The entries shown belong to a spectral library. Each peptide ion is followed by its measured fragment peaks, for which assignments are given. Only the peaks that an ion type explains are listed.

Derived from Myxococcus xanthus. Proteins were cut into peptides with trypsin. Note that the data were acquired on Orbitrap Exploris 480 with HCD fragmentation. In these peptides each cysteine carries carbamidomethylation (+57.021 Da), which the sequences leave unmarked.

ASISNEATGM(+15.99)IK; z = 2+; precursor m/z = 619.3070
254.1499   0.372 (b3-H2O)
260.1954   0.066 (y2)
272.1593   0.045 (b3)
288.1555   0.049 (int(SIS))
331.1229   0.060 (int(SNE))
341.1825   0.061 (b4-H2O)
359.1935   0.115 (b4)
400.2562   0.051 (y4-CH4SO)
407.2334   0.054 (y3)
464.2540   0.225 (y4)
501.3010   0.066 (y5-CH4SO)
565.3019   0.373 (y5)
572.3407   0.163 (y6-CH4SO)
585.2543   0.057 (b6-NH3)
602.2809   0.082 (b6)
636.3384   0.606 (y6)
701.3858   0.087 (y7-CH4SO)
747.3717   0.063 (y7-H2O)
765.3800   0.293 (y7)
815.4260   0.167 (y8-CH4SO)
862.3914   0.044 (y8-NH3)
879.4238   0.416 (y8)
902.4564   0.380 (y9-CH4SO)
948.4443   0.102 (y9-H2O)
949.4374   0.133 (y9-NH3)
966.4556   1.000 (y9)
1079.5415   0.079 (y10)
Posterior probability: 0.99

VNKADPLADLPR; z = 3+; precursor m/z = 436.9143
255.1462   0.183 (y2-NH3)
256.1298   0.151 (b5-NH3++)
272.1714   0.295 (y2)
313.1705   0.158 (b6++)
385.2590   0.507 (y3)
500.2842   0.478 (y4)
510.2654   0.138 (b5-H2O)
528.2740   0.219 (b5)
571.3203   1.000 (y5)
625.3290   0.274 (b6)
781.4630   0.119 (y7)
Posterior probability: 0.99

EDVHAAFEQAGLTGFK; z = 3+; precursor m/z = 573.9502
258.1088   0.080 (int(EQ))
277.1190   0.101 (int(FE))
294.1816   0.128 (y2)
351.2033   0.241 (y3)
402.2251   0.177 (y8-H2O++)
441.1951   0.070 (b8-H2O++)
452.2509   0.444 (y4)
463.1916   0.131 (b4-H2O)
534.2311   0.237 (b5-H2O)
552.2399   0.228 (b5)
595.2856   0.070 (a6)
605.2687   0.591 (b6-H2O)
622.3569   1.000 (y6)
623.2784   0.306 (b6)
693.3936   0.792 (y7)
752.3356   0.381 (b7-H2O)
770.3484   0.334 (b7)
804.4276   0.295 (y8-NH3)
821.4528   0.188 (y8)
881.3794   0.135 (b8-H2O)
899.3878   0.360 (b8)
933.4722   0.178 (y9-NH3)
Posterior probability: 0.99

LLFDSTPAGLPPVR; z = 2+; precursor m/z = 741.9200
403.7484   0.092 (y8++)
468.2932   0.466 (y4)
638.3985   0.094 (y6)
806.4878   1.000 (y8)
907.5383   0.138 (y9)
994.5697   0.173 (y10)
1109.5935   0.202 (y11)
1256.6636   0.281 (y12)
Posterior probability: 0.95

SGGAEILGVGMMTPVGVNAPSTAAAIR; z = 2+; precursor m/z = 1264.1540
384.1504   0.092 (b5-H2O)
402.1621   0.206 (b5)
487.2473   0.094 (a6)
497.2330   0.137 (b6-H2O)
515.2455   0.295 (b6)
600.3383   0.079 (a7)
610.3169   0.089 (b7-H2O)
628.3312   0.157 (b7)
667.3397   0.109 (b8-H2O)
685.3521   0.210 (b8)
766.4077   0.089 (b9-H2O)
784.4172   0.279 (b9)
786.4453   0.327 (y8)
823.4336   0.054 (b10-H2O)
841.4423   0.107 (b10)
857.4814   0.129 (y9)
971.5275   0.275 (y10)
1070.5817   0.056 (y11)
1103.5085   0.078 (b12)
1127.6136   0.280 (y12)
1186.5643   0.064 (b13-H2O)
1204.5676   0.137 (b13)
1255.6394   0.079 (p-NH3++)
1323.7368   0.950 (y14)
1424.7859   0.406 (y15)
1555.8247   0.308 (y16)
1686.8590   0.142 (y17)
1743.8960   1.000 (y18)
1842.9609   0.113 (y19)
1899.9827   0.419 (y20)
2013.0563   0.151 (y21)
Posterior probability: 0.99